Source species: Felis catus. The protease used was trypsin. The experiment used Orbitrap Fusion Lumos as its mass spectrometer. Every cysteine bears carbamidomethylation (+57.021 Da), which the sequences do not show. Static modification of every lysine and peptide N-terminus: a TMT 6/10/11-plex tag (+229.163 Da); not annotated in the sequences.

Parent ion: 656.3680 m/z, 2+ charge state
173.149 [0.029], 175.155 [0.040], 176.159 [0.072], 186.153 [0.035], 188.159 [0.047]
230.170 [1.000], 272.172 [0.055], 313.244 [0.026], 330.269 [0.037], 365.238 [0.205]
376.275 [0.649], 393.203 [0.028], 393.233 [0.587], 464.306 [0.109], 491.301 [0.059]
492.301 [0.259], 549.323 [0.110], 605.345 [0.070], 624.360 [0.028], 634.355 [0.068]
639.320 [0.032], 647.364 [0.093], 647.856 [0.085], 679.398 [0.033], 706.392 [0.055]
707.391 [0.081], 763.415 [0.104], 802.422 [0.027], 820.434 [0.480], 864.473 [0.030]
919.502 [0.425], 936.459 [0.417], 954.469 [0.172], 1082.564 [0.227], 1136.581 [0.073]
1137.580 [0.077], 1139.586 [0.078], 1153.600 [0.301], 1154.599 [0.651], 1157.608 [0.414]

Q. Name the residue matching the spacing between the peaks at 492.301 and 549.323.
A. Gap: 57.022 | Match: glycine (G) | Residue mass: 57.021

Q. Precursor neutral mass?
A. In daltons, 1310.721, from (m/z − 1.00728) × 2.

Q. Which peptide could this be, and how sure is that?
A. YVGGTNDK, probability 99%

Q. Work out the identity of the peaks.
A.
230.170,cleaved tag
365.238,a1
376.275,y1
393.233,b1
464.306,a2
491.301,y2
492.301,b2
549.323,b3
605.345,y3
647.364,precursor-H2O²⁺
647.856,precursor-NH3²⁺
679.398,a5
706.392,y4
707.391,b5
763.415,y5
802.422,y6-H2O
820.434,y6
919.502,y7
936.459,b7

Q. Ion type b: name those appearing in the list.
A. b1, b2, b3, b5 and b7.

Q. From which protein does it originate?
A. Heme-binding protein 1 (HEBP1, A0ABI7ZAW6), residues 141 to 148.

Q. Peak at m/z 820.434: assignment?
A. You are looking at y6 at m/z 820.434, which corresponds to the last 6 residues (GGTNDK), charge 1+.